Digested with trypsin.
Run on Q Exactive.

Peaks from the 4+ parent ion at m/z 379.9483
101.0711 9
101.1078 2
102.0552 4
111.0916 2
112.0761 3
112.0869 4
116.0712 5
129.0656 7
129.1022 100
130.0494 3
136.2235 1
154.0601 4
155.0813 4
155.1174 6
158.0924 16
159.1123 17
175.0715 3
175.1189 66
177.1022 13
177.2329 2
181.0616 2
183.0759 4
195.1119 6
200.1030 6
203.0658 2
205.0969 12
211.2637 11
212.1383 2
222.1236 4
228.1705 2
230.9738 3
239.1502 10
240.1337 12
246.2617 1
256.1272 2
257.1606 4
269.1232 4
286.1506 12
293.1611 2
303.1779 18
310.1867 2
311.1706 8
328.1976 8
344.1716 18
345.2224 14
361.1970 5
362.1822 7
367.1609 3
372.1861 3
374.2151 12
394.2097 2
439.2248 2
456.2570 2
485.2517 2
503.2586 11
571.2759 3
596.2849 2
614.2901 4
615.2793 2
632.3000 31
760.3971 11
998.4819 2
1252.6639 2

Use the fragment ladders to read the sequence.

Neutral precursor mass: 1515.764 Da, from m/z 379.9483 at charge 4+.

y ladder (C-terminus first), start = water + proton (19.018):
y1 175.1189: +156.1011 = R
y2 303.1779: +128.0590 = Q
y3 374.2151: +71.0372 = A
y4 503.2586: +129.0435 = E
y5 632.3000: +129.0414 = E
y6 760.3971: +128.0971 = K
Going from the last y ion to the whole peptide (MH+): 756.37 = a stretch of undetermined residues

b series from the N-terminal end, starting value H+ (1.007):
b2 257.1606: +256.1533 = a gap that fits K + Q (order open)
b3 328.1976: +71.0370 = A
b4 456.2570: +128.0594 = Q

Across the two ladders, b 456.2570 to the complement of y 760.3971: 301.12 = a gap that fits D + W (order open)

So far the sequence reads {256.1533}AQ{301.12}KEEAQR, with masses in place of the unread parts.

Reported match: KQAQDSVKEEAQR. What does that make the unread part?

256.1533 Da is KQ, whose residues add up to 256.154.
301.12 Da is DSV, whose residues add up to 301.127.
Calculated mass 1515.764 Da; observed 1515.764 Da.

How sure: 99%
Annotated peaks: Q immonium 101.0711, a1 101.1078, E immonium 102.0552, R-17 immonium 112.0869, y1-17 158.0924, internal-DS-28 175.0715, y1 175.1189, internal-QA 200.1030, internal-DS 203.0658, internal-VK 228.1705, b2-18 239.1502, b2-17 240.1337, b2 257.1606, y2 303.1779, b3-18 310.1867, b3-17 311.1706, b3 328.1976, y6-17^2+ 372.1861, y3 374.2151, b4-17 439.2248, b4 456.2570, y4-18 485.2517, y4 503.2586, y5-18 614.2901, y5-17 615.2793, y5 632.3000, y6 760.3971